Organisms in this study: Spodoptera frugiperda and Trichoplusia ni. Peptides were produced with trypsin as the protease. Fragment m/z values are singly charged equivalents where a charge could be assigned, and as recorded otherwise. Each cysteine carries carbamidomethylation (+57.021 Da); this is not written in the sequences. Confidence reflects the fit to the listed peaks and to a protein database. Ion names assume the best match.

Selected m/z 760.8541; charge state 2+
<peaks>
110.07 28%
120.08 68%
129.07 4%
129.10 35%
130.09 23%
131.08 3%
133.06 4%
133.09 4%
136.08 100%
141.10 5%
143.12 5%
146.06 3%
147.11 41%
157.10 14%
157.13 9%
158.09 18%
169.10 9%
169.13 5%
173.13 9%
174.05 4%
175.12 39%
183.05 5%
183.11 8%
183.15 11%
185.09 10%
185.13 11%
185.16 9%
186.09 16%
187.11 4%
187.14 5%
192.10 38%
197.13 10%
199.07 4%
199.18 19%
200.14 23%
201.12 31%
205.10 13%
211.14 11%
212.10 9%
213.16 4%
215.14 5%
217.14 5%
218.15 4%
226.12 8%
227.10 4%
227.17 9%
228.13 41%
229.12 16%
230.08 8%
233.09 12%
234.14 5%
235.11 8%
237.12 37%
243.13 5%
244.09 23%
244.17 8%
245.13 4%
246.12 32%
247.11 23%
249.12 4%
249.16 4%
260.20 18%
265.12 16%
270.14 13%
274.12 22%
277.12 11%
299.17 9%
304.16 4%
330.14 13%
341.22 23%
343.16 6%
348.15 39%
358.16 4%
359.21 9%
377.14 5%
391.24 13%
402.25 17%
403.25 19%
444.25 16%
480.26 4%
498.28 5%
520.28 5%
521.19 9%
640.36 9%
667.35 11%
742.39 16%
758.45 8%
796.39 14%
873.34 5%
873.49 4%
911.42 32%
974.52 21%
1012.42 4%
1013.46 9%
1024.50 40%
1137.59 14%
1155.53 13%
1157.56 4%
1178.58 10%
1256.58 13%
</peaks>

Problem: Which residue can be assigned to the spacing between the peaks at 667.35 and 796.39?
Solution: Here the gap is 129.04, a match for glutamate (E) with its residue mass of 129.04.

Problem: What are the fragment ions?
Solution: {"120.08": "imm F", "129.10": "y1-H2O", "130.09": "y1-NH3", "136.08": "imm Y", "147.11": "y1", "237.12": "a2", "247.11": "b2-H2O", "260.20": "y2", "265.12": "b2", "348.15": "b3-H2O", "358.16": "int. LDE", "391.24": "y3", "520.28": "y4", "521.19": "int. DEFE", "667.35": "y5", "796.39": "y6", "911.42": "y7", "1024.50": "y8", "1155.53": "y9", "1256.58": "y10"}

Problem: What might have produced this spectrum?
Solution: YTTMLDEFEMLK
Estimated confidence: confident, 99%

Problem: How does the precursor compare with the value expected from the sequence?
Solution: The deviation from the calculated m/z of 760.8542 is -0.1 ppm.

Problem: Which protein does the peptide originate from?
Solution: Thyroid receptor-interacting protein 11-like isoform X1 (LOC118276679, A0A9R0F092, Spodoptera frugiperda), residues 533 to 544; the same sequence is also encoded elsewhere (other genes: 1).

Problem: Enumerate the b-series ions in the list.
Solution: b2.